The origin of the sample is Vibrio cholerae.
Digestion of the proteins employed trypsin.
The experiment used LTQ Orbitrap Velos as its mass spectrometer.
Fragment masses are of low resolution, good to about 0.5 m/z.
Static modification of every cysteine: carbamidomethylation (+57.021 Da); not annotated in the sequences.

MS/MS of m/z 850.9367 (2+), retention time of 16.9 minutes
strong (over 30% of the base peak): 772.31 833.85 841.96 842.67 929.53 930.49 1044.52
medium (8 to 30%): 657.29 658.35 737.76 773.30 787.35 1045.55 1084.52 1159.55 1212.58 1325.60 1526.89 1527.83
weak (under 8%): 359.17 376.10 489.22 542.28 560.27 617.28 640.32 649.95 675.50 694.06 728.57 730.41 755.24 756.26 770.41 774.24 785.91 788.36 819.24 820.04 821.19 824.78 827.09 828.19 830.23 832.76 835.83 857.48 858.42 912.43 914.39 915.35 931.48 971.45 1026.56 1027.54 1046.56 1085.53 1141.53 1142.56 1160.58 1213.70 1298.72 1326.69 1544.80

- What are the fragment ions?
  376.10 → y3 +SNR
489.22 → y4 +I
617.28 → y5 +Q
730.41 → y6 +L
787.35 → y7 +G
858.42 → y8 +A
929.53 → y9 +A
1044.52 → y10 +D
1159.55 → y11 +D
737.76 → y14++ +SAR
542.28 → b5
657.29 → b6 +D
772.31 → b7 +D
914.39 → b9 +AA
971.45 → b10 +G
1084.52 → b11 +L
1212.58 → b12 +Q
1325.60 → b13 +I
1526.89 → b15 +SN
359.17 → y3-NH3
770.41 → y7-NH3
912.43 → y9-NH3
1026.56 → y10-H2O
1027.54 → y10-NH3
1141.53 → y11-H2O
1298.72 → y12-NH3
640.32 → b6-NH3
755.24 → b7-NH3
841.96 → p-H2O++
756.26 → b7-NH3 13C
773.30 → b7 13C
788.36 → y7 13C
915.35 → b9 13C
930.49 → y9 13C
1045.55 → y10 13C
1085.53 → b11 13C
1160.58 → y11 13C
1213.70 → b12 13C
1326.69 → b13 13C
1527.83 → b15 13C

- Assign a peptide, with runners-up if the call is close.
  INSARDDAAGLQISNR (confidence 99%)

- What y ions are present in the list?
  y3, y4, y5, y6, y7, y8, y9, y10, y11 and y14.

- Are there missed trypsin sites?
  n = 1; after R5.

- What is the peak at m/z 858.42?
  The ion y8 accounts for m/z 858.42: the last 8 residues (AGLQISNR), charge 1+.

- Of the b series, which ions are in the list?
  b5, b6, b7, b9, b10, b11, b12, b13 and b15.